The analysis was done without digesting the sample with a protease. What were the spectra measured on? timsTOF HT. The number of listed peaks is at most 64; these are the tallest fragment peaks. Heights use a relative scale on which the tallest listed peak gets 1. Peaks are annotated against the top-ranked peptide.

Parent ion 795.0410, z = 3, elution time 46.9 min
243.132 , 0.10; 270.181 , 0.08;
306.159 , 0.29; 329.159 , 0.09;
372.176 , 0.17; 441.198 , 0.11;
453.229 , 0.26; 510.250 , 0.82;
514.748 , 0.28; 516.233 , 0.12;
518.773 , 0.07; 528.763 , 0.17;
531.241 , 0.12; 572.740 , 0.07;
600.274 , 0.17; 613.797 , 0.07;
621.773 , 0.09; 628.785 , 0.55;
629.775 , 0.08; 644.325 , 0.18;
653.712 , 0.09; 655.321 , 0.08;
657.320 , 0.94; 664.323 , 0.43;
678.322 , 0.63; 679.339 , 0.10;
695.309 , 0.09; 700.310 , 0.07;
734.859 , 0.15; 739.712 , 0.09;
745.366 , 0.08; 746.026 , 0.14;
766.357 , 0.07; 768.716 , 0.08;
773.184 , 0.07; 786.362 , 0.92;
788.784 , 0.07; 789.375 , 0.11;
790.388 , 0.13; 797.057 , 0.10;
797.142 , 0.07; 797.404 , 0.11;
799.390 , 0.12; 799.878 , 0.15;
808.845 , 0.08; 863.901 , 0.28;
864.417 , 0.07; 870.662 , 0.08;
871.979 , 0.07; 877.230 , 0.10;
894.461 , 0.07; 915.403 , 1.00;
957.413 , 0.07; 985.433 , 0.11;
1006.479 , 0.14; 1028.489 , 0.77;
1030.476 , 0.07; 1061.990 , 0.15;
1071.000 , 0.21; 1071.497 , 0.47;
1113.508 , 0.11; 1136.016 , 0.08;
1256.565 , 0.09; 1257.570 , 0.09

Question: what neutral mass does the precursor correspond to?
2382.101 Da = 3 × (m/z − 1.00728).

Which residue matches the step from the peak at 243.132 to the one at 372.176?
Taking the difference yields 129.044, in agreement with glutamate (E), residue mass 129.043.

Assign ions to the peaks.
306.159 -> y2 | 453.229 -> y3 | 510.250 -> y4 | 657.320 -> y5 | 329.159 -> y5^2+ | 786.362 -> y6 | 915.403 -> y7 | 1028.489 -> y8 | 514.748 -> y8^2+ | 1006.479 -> y18^2+ | 1071.000 -> y19^2+ | 243.132 -> b2 | 372.176 -> b3 | 516.233 -> b5 | 644.325 -> b6 | 600.274 -> b11^2+ | 1256.565 -> b12 | 628.785 -> b12^2+ | 678.322 -> b13^2+ | 734.859 -> b14^2+ | 799.390 -> b15^2+ | 863.901 -> b16^2+ | 1061.990 -> y19-H2O^2+ | 790.388 -> b15-H2O^2+ | 1030.476 -> b19-H2O^2+ | 789.375 -> prec-NH3^3+ | 270.181 -> int. GVL | 441.198 -> int. PEDV | 1071.497 -> y19^2+ M+1 | 1257.570 -> b12 M+1

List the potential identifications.
IEEGSKPEDVDGVLEEFGFRM
Match confidence: 99%

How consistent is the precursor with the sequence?
The deviation from the calculated m/z of 795.0423 is -1.6 ppm.

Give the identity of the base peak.
It is y7 at m/z 915.403: the last 7 residues (EEFGFRM), charge 1+.

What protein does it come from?
Peroxisomal bifunctional enzyme (Ehhadh, Q9DBM2), residues 491 to 511.